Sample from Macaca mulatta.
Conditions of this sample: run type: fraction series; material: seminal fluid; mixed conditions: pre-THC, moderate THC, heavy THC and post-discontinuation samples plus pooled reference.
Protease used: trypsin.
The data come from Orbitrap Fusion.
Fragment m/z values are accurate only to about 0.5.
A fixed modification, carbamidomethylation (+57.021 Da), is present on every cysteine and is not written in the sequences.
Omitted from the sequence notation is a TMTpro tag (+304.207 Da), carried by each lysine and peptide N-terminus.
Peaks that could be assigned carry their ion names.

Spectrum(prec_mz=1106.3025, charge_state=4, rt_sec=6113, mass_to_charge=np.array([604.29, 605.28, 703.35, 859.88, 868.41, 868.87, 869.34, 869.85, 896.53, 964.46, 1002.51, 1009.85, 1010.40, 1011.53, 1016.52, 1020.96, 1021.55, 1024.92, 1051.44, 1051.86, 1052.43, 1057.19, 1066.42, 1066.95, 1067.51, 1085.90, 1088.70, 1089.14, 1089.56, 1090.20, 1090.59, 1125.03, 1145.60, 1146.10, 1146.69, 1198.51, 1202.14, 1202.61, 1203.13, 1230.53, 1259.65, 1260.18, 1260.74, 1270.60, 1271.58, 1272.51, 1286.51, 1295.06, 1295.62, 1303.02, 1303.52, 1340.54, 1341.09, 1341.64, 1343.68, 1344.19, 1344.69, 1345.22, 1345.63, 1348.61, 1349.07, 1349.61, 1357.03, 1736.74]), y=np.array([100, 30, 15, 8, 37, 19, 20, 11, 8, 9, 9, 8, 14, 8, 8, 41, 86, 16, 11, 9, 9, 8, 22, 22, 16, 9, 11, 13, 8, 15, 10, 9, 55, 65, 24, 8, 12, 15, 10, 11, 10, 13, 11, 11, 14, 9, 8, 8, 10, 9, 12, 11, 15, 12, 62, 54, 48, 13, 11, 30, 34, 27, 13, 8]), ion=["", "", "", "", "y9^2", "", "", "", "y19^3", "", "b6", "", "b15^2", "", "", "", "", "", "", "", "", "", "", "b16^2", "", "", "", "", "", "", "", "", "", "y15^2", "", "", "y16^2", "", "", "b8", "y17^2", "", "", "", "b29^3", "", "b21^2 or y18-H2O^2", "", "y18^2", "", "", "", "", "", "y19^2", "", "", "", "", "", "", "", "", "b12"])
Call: SHCLAEVEN(+0.98)DEM(+15.99)PADLPSLAADYVESKDVCK
Match confidence: fairly high, 85%
Competing matches: nothing close
Formula: C170[13C]21H304N40[15N]6O66S3 | Calculated monoisotopic mass: 4421.1535 Da | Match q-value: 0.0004 | Neutral mass: 4421.181 Da | Order not shown by the fragments: S1-E6, V7-E8, N9-M12, P17-D22, Y23-V29, C30-K31